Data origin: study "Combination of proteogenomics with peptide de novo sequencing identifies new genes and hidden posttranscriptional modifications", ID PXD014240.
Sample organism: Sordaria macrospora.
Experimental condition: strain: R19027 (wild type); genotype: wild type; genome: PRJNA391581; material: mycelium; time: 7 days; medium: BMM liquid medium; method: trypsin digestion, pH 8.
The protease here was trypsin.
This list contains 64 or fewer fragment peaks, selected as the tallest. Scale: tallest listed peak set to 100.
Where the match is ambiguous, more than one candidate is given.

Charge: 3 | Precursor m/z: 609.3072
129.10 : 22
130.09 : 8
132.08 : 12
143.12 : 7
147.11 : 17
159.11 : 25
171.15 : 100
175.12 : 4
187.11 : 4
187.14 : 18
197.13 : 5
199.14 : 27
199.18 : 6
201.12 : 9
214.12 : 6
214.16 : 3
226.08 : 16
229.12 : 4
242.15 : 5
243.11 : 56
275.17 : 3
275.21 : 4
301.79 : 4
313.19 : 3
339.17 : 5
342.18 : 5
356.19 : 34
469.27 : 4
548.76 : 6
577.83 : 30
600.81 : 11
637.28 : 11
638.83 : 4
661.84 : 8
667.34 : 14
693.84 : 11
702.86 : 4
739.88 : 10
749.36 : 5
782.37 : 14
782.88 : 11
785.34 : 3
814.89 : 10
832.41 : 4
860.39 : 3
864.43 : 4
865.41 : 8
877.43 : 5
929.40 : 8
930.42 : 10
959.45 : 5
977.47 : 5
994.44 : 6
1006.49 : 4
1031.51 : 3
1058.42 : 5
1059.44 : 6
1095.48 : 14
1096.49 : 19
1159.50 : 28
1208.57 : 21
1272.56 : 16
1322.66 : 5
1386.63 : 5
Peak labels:
| m/z | ion |
|---|---|
| 147.11 | y1 |
| 275.21 | y2 |
| 667.34 | y6 |
| 782.37 | y7 |
| 929.40 | y8 |
| 1159.50 | y10 |
| 1272.56 | y11 |
| 199.14 | b2 |
| 313.19 | b3 |
| 129.10 | y1-18 |
| 130.09 | y1-17 |
| 865.41 | y8-64 |
| 171.15 | a2 |
| 342.18 | VNQ internal |
| 356.19 | NQL internal |
Top hit: VVNQLLTEM[+15.9949]DGM[+15.9949]TSKK (99%)
Elemental formula: C75H132N20O28S2
Calculated mass: 1824.8961 Da
Intensity explained: 41%
Bond coverage: 9 of 15
Protein match: CDC48 protein (SMACR_00109, A0A8S8ZNS3)
Protein's organism: Sordaria macrospora
Neutral mass: 1824.900 Da
Residues the ladder does not order: Q4-L5, T7-E8, G11-S14